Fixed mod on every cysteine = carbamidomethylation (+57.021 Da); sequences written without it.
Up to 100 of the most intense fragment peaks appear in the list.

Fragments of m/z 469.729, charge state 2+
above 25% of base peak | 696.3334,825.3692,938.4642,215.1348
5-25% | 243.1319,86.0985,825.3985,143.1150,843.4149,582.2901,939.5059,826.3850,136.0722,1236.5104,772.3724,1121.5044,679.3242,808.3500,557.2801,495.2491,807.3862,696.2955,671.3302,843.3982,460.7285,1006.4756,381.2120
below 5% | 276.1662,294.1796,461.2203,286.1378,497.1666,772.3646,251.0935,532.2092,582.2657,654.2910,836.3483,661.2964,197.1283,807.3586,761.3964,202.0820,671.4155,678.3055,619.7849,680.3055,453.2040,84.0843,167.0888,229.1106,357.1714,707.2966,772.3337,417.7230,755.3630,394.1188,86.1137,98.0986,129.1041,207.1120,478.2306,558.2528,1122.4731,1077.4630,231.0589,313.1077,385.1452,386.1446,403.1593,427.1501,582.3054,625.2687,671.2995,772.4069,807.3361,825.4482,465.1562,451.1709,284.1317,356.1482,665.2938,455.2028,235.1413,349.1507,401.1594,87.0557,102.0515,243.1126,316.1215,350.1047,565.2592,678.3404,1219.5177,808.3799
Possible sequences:
1) LENSNSFK | 99%
Modifications: none | Chemical formula: C40H63N11O15 | Monoisotopic mass: 937.4505 Da | Explained intensity: 49% | Bond coverage: 6 of 7 | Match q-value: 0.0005 | Precursor neutral mass: 937.443 Da
What each peak is: 294.1796: y2; 381.2120: y3; 495.2491: y4; 582.2901: y5; 696.3334: y6; 825.3692: y7; 243.1319: b2; 357.1714: b3; 558.2528: b5; 478.2306: y4-NH3; 565.2592: y5-NH3; 678.3055: y6-H2O; 807.3586: y7-H2O; 808.3500: y7-NH3; 215.1348: a2; 460.7285: prec-H2O++; 461.2203: prec-NH3++; 202.0820: internal-NS; 316.1215: internal-NSN; 349.1507: internal-NSF; 86.0985: imm. L/I; 87.0557: imm. N

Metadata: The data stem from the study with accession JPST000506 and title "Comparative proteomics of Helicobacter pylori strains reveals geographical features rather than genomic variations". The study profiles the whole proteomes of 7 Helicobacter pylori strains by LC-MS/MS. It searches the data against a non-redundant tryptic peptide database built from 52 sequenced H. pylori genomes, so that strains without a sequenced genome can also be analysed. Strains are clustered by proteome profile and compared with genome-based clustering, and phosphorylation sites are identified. Conditions of this sample: organism: Helicobacter pylori. Cleavage enzyme: trypsin.